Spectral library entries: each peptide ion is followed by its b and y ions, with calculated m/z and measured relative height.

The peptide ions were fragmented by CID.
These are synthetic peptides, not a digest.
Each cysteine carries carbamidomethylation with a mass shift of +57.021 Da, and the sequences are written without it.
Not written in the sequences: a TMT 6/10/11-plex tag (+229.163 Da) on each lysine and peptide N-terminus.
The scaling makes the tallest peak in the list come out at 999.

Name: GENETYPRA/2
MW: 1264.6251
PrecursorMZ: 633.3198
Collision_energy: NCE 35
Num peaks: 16
287.192 30 b1
343.209 130 y3
416.234 230 b2
425.706 20 y7++
490.228 50 y8++
506.272 120 y4
530.277 210 b3
588.796 999 b8++
607.320 809 y5
659.320 629 b4
736.362 60 y6
760.367 310 b5
850.405 240 y7
923.431 649 b6
979.448 30 y8
1020.484 10 b7

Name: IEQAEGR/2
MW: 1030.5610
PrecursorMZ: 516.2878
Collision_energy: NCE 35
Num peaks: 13
175.119 100 y1
232.140 559 y2
343.254 120 b1
345.164 30 y6++
361.183 20 y3
432.220 40 y4
472.297 330 b2
560.279 150 y5
600.355 170 b3
671.393 290 b4
689.321 240 y6
800.435 999 b5
857.457 190 b6

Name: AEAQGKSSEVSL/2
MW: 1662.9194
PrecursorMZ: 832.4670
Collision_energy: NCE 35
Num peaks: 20
301.207 40 b1
430.250 120 b2
501.287 60 b3
518.298 10 y8++
522.316 100 b6++
565.832 50 b7++
609.348 100 b8++
629.346 80 b4
673.869 999 b9++
686.367 20 b5
723.404 729 b10++
766.920 480 b11++
978.567 30 y7
1035.588 110 y8
1043.625 30 b6
1130.657 10 b7
1163.647 60 y9
1234.684 140 y10
1346.732 10 b9
1363.727 70 y11

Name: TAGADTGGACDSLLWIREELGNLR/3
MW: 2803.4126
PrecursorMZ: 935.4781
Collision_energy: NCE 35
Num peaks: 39
331.218 36 b1
402.255 54 b2
459.276 71 b3
530.314 89 b4
550.315 18 y9++
572.352 125 y5
643.354 54 y10++
645.341 375 b5
699.896 36 y11++
701.394 71 y6
746.388 54 b6
756.438 36 y12++
799.954 999 y13++
803.410 54 b7
830.437 89 y7
857.468 54 y14++
860.431 89 b8
973.002 18 y16++
986.538 18 y8
987.999 54 b17++
1001.512 54 y17++
1030.023 36 y18++
1052.520 89 b18++
1080.547 731 y19++
1091.499 36 b10
1099.622 36 y9
1117.042 214 b19++
1138.060 125 y20++
1173.579 89 y21++
1202.090 161 y22++
1206.526 285 b11
1237.608 214 y23++
1259.116 36 b22++
1285.701 36 y10
1293.558 71 b12
1315.658 196 b23++
1519.726 36 b14
1598.901 36 y13
1713.928 18 y14

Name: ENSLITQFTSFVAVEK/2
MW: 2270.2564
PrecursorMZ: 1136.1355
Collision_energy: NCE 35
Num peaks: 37
359.213 120 b1
376.276 360 y1
473.256 180 b2
505.318 410 y2
555.324 10 y8++
560.288 370 b3
604.387 250 y3
628.858 40 y9++
673.372 789 b4
675.424 529 y4
692.887 10 y10++
743.411 20 y11++
774.492 270 y5
786.456 999 b5
799.953 10 y12++
856.495 10 y13++
887.504 340 b6
921.561 300 y6
957.033 30 y15++
1008.593 500 y7
1015.562 509 b7
1109.640 639 y8
1162.631 280 b8
1256.709 490 y9
1263.678 200 b9
1350.710 140 b10
1384.767 350 y10
1485.815 939 y11
1497.779 130 b11
1596.847 300 b12
1598.899 340 y12
1667.884 140 b13
1711.983 60 y13
1766.953 190 b14
1799.015 80 y14
1895.995 150 b15
1913.058 80 y15

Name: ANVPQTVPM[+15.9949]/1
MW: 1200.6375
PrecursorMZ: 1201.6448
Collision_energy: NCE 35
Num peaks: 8
415.250 30 b2
514.319 120 b3
688.333 50 y6
739.430 40 b5
840.478 150 b6
901.445 30 y8
939.546 999 b7
1036.599 30 b8